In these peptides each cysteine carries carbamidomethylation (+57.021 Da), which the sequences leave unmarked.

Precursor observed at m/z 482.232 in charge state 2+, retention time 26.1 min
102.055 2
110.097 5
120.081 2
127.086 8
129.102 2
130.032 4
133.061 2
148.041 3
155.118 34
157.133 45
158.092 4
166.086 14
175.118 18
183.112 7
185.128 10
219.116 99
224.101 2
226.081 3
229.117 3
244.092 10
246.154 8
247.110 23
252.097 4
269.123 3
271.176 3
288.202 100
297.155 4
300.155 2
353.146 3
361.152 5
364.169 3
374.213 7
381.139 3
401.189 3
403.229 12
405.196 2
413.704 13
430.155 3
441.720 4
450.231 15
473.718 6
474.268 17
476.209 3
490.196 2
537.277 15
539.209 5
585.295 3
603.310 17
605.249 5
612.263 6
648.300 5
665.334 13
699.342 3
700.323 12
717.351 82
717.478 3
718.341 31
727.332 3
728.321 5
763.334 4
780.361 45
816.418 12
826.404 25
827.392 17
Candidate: M[Oxidation]VNEADLR
Reliability: confident
Alternative assignments: n/a
Share of listed intensity explained: 56%; Cleavages seen: 7 of 7; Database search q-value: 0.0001; Neutral mass: 962.449 Da
Peak assignments:
175.12: y1
288.20: y2
403.23: y3
474.27: y4
603.31: y5
717.35: y6
816.42: y7
247.11: b2
361.15: b3
490.20: b4
158.09: y1-NH3
271.18: y2-NH3
585.30: y5-H2O
699.34: y6-H2O
700.32: y6-NH3
183.11: b2-CH4SO
297.16: b3-CH4SO
612.26: b6-CH4SO
219.12: a2
450.23: prec-CH4SO++
473.72: prec-NH3++
226.08: internal-NE-H2O
229.12: internal-DL
244.09: internal-NE
430.16: internal-NEAD
102.06: imm. E
Probable co-eluting peptide: AIDQYAQR/2 at m/z 482.75, with b2 185.13, b3 300.16, y3 374.21, y4 537.28, y5 665.33, y6 780.36

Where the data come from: The sample originates from Marchantia polymorpha. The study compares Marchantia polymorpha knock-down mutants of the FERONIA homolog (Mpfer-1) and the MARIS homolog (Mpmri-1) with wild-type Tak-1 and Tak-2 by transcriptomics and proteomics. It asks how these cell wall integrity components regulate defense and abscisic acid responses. Sample details: run type: fraction series; material: thallus with rhizoids; pooled conditions: Tak-1, Tak-2, Mpfer-1, Mpmri-1; extract: strong cation exchange fractionation; fraction: SCX fraction 5. Digestion enzyme: trypsin. The instrument in this experiment was Q Exactive Plus; ions were fragmented by HCD.